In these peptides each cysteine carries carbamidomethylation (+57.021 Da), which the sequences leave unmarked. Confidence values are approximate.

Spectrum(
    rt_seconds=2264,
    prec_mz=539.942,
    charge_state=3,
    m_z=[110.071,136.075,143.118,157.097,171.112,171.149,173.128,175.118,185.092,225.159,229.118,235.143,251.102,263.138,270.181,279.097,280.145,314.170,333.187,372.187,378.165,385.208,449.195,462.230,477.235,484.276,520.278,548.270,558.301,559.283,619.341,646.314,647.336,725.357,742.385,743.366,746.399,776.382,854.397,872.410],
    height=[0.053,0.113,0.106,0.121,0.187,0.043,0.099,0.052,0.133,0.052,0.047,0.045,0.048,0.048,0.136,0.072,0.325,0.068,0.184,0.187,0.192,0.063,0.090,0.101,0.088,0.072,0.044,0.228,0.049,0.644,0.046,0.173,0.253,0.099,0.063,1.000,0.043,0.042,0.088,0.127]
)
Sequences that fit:
1. VAVVDYVEPSPQ(deam)GTR - near certain, 99%
Elemental formula: C71H112N18O25
Calculated mass: 1616.8046 Da
Protein match: Thioredoxin reductase 2, mitochondrial (TXNRD2, Q9NNW7)
Taxon: Homo sapiens
Peak identities: imm Y = 136.075, a2 = 143.118, int PS-CO = 157.097, b2 = 171.112, y1 = 175.118, int PS = 185.092, int VE = 229.118, int YV-CO = 235.143, int DY-CO = 251.102, int YV = 263.138, b3 = 270.181, int DY = 279.097, y5^2 = 280.145, int VVD = 314.170, y3 = 333.187, y7^2 = 372.187, int VDY = 378.165, int AVVD = 385.208, y4 = 462.230, y9-H2O^2 = 477.235, b5 = 484.276, y5 = 559.283, a6 = 619.341, y6 = 646.314, b6 = 647.336, y7-H2O = 725.357, y7 = 743.366, b7 = 746.399, y8-H2O = 854.397, y8 = 872.410

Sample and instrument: Taxonomy: Homo sapiens. Proteolytic enzyme: trypsin. MS/MS fragmentation: HCD.